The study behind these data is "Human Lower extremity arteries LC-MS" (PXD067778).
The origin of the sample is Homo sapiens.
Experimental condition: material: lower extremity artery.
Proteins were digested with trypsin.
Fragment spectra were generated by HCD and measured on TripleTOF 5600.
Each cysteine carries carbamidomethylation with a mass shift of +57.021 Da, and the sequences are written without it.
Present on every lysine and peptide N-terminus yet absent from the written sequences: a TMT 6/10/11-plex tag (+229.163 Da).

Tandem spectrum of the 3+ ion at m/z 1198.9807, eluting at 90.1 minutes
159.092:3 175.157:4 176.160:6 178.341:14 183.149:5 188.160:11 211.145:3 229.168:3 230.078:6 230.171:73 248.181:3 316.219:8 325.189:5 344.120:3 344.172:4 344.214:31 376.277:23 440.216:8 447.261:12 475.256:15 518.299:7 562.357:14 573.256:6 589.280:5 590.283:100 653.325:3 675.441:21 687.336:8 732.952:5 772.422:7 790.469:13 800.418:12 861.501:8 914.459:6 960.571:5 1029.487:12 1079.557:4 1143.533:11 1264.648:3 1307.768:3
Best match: NMDPLNDNVTSLLNASSDKFVADLWK
Probability correct: 99%
Chemical formula: C151[13C]12H259N36[15N]3O49S; Backbone bonds with an ion: 15 of 25; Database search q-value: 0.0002
Fragment ions: 159.092 W immonium | 183.149 int PL-CO | 211.145 int PL | 230.078 int ND | 230.171 intact tag | 316.219 a1 | 325.189 int PLN | 344.120 int NDN | 344.214 b1 | 376.277 y1 | 440.216 int DPLN | 447.261 a2 | 475.256 b2 | 562.357 y2 | 573.256 b3-NH3 | 590.283 b3 | 653.325 int PLNDNV | 675.441 y3 | 687.336 b4 | 732.952 y8²⁺ | 772.422 a5 | 790.469 y4 | 800.418 b5 | 861.501 y5 | 914.459 b6 | 960.571 y6 | 1029.487 b7 | 1143.533 b8